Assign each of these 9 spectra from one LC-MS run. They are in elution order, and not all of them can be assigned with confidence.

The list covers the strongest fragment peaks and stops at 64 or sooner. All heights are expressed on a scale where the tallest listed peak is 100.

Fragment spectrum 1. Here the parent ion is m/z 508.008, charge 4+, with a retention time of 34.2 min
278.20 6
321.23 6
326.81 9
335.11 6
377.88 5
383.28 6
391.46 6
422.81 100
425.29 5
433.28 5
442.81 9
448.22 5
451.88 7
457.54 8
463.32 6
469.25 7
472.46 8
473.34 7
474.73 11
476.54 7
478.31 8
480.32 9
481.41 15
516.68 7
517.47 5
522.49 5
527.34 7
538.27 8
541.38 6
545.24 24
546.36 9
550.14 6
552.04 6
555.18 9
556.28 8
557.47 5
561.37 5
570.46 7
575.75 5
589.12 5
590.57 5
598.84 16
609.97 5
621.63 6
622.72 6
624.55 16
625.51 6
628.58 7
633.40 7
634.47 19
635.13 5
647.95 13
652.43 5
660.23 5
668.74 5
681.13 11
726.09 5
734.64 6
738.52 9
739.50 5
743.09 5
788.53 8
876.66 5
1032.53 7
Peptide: KC[Carbamidomethyl]EHNLSKPEFNPTSIK
Estimated probability: 95%
Other candidates: nothing close
Modified residues: carbamidomethylation on C2
Share of listed intensity explained: 19%
Bonds covered: 7 of 16
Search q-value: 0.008
Ions assigned: 448.22 y4+, 545.24 y5+, 546.36 y5+ 13C, 555.18 b4+, 624.55 y11++, 634.47 y16+++, 681.13 y12++, 788.53 y7-H2O+, 1032.53 y9+

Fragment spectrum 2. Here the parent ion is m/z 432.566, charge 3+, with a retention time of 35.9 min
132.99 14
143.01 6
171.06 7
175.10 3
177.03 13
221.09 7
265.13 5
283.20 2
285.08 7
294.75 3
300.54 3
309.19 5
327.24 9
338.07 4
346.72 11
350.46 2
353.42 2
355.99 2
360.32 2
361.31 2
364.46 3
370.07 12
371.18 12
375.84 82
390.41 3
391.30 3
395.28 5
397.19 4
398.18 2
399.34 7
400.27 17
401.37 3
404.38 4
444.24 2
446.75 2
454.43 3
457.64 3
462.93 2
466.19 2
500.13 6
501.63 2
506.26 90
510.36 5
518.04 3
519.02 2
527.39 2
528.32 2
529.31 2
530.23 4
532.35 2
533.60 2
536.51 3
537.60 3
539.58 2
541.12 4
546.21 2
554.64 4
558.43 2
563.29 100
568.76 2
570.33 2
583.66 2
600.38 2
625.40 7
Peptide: GINPADKPAWAR
Estimated probability: 70%
Other candidates: nothing close
Ions assigned: 171.06 b2+, 175.10 y1+, 370.07 y10-H2O+++, 375.84 y10+++, 506.26 y9++, 563.29 y10++

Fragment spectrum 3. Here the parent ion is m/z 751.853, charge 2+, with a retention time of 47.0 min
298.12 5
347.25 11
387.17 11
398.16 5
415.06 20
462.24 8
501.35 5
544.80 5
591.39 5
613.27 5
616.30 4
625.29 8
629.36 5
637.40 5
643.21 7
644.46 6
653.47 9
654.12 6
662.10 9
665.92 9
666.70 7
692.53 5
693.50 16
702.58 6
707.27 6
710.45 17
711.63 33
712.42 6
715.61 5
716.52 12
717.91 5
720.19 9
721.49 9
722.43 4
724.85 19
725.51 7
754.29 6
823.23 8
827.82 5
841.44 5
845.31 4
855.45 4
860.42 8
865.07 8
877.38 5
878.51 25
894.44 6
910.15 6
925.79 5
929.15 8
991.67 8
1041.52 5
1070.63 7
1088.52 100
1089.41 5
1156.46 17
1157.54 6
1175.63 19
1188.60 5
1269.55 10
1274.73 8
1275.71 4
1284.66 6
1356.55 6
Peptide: MSRNSPPAAEGNGSK
Estimated probability: 70%
Other candidates: nothing close
Ions assigned: 347.25 a3+, 387.17 y4-H2O+, 462.24 y5+, 591.39 y6+, 662.10 y7+, 841.44 b8+, 894.44 b9-H2O+, 1041.52 b10+, 1269.55 b13+, 1284.66 y13+, 1356.55 b14+

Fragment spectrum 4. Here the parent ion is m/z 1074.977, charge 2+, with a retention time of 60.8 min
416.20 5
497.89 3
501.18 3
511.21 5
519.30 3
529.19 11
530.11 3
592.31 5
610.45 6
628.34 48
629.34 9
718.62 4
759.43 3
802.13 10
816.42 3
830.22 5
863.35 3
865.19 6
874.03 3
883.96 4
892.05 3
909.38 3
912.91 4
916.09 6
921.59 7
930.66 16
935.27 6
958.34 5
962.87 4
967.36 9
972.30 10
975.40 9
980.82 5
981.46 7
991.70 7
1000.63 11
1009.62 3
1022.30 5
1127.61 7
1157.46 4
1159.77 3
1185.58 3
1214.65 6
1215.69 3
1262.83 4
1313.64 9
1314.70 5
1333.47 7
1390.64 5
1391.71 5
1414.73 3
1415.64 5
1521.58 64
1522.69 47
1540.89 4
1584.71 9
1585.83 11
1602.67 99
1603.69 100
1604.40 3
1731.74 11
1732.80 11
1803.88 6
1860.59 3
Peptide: SMQSIPC[Carbamidomethyl]MSHSSGMPLGATGL
Estimated probability: 99%
Other candidates: nothing close
Modified residues: carbamidomethylation on C7
Share of listed intensity explained: 74%
Bonds covered: 8 of 20
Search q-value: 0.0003
Ions assigned: 416.20 b4-H2O+, 519.30 a5+, 529.19 b5-H2O+, 628.34 y7+, 629.34 y7+ 13C, 759.43 y8+, 802.13 y16++, 816.42 y9+, 930.66 b18++, 935.27 b8+, 1000.63 b20-H2O++, 1022.30 b9+, 1127.61 y12+, 1214.65 y13+, 1215.69 y13+ 13C, 1333.47 b12+, 1390.64 b13+, 1391.71 b13+ 13C, 1521.58 b14+, 1522.69 b14+ 13C, 1584.71 y16-H2O+, 1585.83 y16-H2O+ 13C, 1602.67 y16+, 1603.69 y16+ 13C, 1731.74 b16+, 1732.80 b16+ 13C

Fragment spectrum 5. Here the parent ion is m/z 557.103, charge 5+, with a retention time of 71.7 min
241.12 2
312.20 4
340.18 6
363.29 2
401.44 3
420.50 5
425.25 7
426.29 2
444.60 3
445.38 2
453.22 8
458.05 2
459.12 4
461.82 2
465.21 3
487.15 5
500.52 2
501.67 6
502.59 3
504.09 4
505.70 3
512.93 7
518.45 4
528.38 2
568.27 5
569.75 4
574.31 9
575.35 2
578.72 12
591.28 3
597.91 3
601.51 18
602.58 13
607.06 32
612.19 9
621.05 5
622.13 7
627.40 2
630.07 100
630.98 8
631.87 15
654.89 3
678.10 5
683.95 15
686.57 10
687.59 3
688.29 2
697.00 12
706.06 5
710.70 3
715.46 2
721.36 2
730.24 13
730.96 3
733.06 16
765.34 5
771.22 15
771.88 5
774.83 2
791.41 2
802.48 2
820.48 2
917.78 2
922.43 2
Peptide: EEVIDFSKPFMSLGISIM[Oxidation]IKKPQK
Estimated probability: 95%
Other candidates: nothing close
Modified residues: oxidation on M18
Share of listed intensity explained: 50%
Bonds covered: 8 of 23
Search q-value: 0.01
Ions assigned: 340.18 b3-H2O+, 453.22 b4-H2O+, 568.27 b5-H2O+, 601.51 y10++, 612.19 y16+++, 630.07 y11++, 683.95 y18+++, 686.57 y12++, 697.00 b12-H2O++, 706.06 b12++, 730.24 y13++, 733.06 y19+++ or b6+, 771.22 y20+++, 820.48 b7+

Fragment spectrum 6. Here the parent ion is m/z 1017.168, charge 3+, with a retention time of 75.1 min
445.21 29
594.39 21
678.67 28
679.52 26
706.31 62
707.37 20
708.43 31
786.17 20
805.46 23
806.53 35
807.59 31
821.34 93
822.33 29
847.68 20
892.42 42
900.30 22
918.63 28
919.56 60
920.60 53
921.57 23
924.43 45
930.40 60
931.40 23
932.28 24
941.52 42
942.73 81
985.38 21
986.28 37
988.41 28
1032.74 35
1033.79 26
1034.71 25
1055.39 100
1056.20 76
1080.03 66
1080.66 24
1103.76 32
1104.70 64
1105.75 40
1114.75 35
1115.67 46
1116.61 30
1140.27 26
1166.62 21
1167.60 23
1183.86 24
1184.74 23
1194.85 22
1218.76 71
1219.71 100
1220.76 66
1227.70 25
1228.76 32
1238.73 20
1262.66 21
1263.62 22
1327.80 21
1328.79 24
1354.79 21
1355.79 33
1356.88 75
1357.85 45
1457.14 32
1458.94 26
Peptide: NFFFQSGLPQPVLAQIWALADMNNDGR
Estimated probability: 90%
Other candidates: nothing close
Modified residues: none
Share of listed intensity explained: 28%
Bonds covered: 9 of 26
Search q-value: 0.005
Source protein: Intersectin-1 (Itsn1, Q9Z0R4)
Position in protein: 46-72
Species: Mus musculus
Ions assigned: 706.31 y6+, 707.37 y6+ 13C, 821.34 y7+, 822.33 y7+ 13C, 892.42 y8+, 941.52 b8+, 942.73 y17++, 988.41 y9-NH3+, 1055.39 y19++, 1080.03 b19++, 1140.27 y21++, 1166.62 b10+, 1183.86 y22++, 1262.66 y11+, 1263.62 b11+

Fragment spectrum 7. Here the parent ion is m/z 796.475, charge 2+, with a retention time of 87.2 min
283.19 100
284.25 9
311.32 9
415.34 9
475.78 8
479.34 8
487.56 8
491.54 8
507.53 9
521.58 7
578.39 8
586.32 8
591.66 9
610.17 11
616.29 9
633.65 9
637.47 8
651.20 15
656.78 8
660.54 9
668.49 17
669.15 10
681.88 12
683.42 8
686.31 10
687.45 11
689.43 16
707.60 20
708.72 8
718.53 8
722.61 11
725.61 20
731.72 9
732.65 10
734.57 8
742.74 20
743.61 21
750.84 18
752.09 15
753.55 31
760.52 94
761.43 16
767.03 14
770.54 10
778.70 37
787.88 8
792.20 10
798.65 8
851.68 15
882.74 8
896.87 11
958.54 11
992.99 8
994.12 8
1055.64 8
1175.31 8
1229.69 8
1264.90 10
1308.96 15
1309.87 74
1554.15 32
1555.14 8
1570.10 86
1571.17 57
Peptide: not identified

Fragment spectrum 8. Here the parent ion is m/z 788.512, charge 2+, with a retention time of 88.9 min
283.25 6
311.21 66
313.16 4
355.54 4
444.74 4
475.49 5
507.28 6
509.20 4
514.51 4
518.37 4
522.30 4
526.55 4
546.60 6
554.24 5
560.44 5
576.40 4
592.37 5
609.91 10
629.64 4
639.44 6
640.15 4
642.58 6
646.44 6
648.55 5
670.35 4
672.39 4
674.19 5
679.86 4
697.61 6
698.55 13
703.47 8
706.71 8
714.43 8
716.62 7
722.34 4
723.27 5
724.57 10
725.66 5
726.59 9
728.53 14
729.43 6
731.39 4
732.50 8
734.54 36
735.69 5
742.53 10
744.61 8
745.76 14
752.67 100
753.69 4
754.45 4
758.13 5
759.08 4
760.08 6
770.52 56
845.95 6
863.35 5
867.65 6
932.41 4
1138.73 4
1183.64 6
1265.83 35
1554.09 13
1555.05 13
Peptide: no peptide assigned

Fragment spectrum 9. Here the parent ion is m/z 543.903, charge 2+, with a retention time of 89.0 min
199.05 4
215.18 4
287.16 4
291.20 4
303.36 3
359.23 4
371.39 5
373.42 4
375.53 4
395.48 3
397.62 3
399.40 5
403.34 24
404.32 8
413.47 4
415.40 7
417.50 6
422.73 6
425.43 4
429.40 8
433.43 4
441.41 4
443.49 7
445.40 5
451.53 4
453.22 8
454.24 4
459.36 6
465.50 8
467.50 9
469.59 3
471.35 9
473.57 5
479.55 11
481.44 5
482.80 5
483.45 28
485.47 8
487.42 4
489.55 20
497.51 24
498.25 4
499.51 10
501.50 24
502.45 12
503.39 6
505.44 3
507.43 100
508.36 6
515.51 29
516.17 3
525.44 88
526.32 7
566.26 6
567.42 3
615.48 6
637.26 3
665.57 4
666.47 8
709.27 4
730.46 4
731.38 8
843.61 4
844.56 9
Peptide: not identified

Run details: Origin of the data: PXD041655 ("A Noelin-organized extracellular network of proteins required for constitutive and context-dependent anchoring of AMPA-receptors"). Organisms in this study: Mus musculus and Rattus norvegicus. Sample details: method: Orbitrap Elite, nanoLC-MS/MS, CID top-10, positive; genotype: wild type; treatment: affinity purification with anti-GluA1-4 antibody mix. The digesting enzyme was trypsin. The peptide ions were fragmented by CID. Low-resolution MS/MS; allow 0.5 m/z on fragment masses.